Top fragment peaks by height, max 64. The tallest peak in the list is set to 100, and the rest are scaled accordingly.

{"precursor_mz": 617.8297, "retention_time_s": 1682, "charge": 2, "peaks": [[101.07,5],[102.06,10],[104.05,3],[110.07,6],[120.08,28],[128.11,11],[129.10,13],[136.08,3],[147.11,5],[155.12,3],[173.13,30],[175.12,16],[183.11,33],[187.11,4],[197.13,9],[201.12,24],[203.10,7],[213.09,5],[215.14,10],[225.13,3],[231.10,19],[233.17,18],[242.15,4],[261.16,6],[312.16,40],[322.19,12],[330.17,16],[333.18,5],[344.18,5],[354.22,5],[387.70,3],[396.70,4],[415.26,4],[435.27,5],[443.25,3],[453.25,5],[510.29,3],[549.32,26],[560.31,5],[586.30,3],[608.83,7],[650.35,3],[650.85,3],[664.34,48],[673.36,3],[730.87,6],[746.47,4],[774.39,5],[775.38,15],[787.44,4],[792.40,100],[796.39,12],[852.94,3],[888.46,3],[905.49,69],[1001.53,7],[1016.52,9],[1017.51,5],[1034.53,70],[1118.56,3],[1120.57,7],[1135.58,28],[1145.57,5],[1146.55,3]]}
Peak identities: 175.12 y1 +R | 322.19 y2 +F | 435.27 y3 +L | 549.32 y4 +N | 664.34 y5 +D | 792.40 y6 +Q | 396.70 y6++ | 905.49 y7 +I | 453.25 y7++ | 1034.53 y8 +E | 1135.58 y9 +T | 201.12 b2 +VT | 330.17 b3 +E | 443.25 b4 +I | 774.39 y6-H2O | 775.38 y6-NH3 | 387.70 y6-H2O++ | 888.46 y7-NH3 | 1016.52 y8-H2O | 1017.51 y8-NH3 | 1118.56 y9-NH3 | 183.11 b2-H2O | 312.16 b3-H2O | 173.13 a2 | 415.26 a4 | 203.10 int. TE-CO | 213.09 int. TE-H2O | 231.10 int. TE | 242.15 int. IQ | 344.18 int. TEI | 101.07 imm(Q) | 102.06 imm(E) | 120.08 imm(F)
Plausible peptides:
1) VTEIQDNLFR - 99%
PTMs: none; Formula: C54H87N15O18; Calculated monoisotopic mass: 1233.6354 Da; Intensity explained: 78%; Backbone bonds with an ion: 9 of 9; From protein: Methyl-accepting chemotaxis protein (DVU_1857, Q72AY3); Observed mass: 1233.645 Da
Probable co-eluting peptide: FLMDESKDVNINIGEK (3+, m/z 617.98): 147.11 y1 | 261.16 b2 | 333.18 y3 | 560.31 y5 | 787.44 y7 | 1001.53 y9

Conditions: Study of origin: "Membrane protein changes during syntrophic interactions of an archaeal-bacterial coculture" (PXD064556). Organisms in this study: Nitratidesulfovibrio vulgaris str. Hildenborough and Methanococcus maripaludis S2. Sample details: material: whole cells; medium: CCMA medium, anaerobic, 37 °C; time: stationary phase. Digestion of the proteins employed trypsin. Spectra from Orbitrap Exploris 480, fragmentation method HCD.